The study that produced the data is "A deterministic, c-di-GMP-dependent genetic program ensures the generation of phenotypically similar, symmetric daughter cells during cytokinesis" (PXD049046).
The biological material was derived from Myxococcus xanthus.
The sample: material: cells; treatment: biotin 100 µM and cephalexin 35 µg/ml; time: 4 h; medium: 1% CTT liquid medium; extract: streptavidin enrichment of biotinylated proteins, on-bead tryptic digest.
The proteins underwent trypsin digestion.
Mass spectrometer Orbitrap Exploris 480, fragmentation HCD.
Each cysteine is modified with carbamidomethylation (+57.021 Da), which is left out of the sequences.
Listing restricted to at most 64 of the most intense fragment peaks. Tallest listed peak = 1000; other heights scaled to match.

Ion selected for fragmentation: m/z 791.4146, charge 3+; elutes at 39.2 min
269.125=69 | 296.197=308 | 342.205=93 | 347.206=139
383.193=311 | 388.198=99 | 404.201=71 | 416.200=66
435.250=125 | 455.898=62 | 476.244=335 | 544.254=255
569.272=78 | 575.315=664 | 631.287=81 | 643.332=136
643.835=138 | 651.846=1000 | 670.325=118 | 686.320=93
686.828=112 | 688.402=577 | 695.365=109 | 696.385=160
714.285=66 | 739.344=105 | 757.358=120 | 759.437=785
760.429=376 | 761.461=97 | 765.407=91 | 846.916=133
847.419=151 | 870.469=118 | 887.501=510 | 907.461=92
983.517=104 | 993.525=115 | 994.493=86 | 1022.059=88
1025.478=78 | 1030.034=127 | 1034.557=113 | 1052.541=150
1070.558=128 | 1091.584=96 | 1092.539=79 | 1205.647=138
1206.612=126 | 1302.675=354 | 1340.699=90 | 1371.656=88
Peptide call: LTVPLGDWTSPGGGFQAIVEATR
Assignment confidence: very strong
Mods: none
Calculated monoisotopic mass: 2371.2172 Da
Precursor mass error: +2.0 ppm
Bond coverage: 13 of 22
Protein match: Type 1 encapsulin shell protein EncA (encA, Q1D6H4)
Organism: Myxococcus xanthus
Neutral mass: 2371.222 Da
Marked peaks:
269.125=69 internal PGGG | 296.197=308 b3-18 | 342.205=93 internal IVE | 347.206=139 y3
383.193=311 internal PLGD | 388.198=99 n/a | 404.201=71 n/a | 416.200=66 n/a
435.250=125 y8-18(2+) | 455.898=62 n/a | 476.244=335 y4 | 544.254=255 internal PGGGFQ
569.272=78 internal PLGDW | 575.315=664 y5 | 631.287=81 n/a | 643.332=136 y13-17(2+)
643.835=138 y13-17(2+) iso1 | 651.846=1000 y13(2+) | 670.325=118 internal PLGDWT | 686.320=93 n/a
686.828=112 n/a | 688.402=577 y6 | 695.365=109 y14(2+) | 696.385=160 b7
714.285=66 n/a | 739.344=105 n/a | 757.358=120 n/a | 759.437=785 y7
760.429=376 n/a | 761.461=97 n/a | 765.407=91 n/a | 846.916=133 n/a
847.419=151 n/a | 870.469=118 y8-17 | 887.501=510 y8 | 907.461=92 n/a
983.517=104 b9 | 993.525=115 n/a | 994.493=86 n/a | 1022.059=88 n/a
1025.478=78 n/a | 1030.034=127 y20(2+) | 1034.557=113 y9 | 1052.541=150 b10-18
1070.558=128 b10 | 1091.584=96 y10 | 1092.539=79 n/a | 1205.647=138 y12
1206.612=126 b12-18 | 1302.675=354 y13 | 1340.699=90 n/a | 1371.656=88 n/a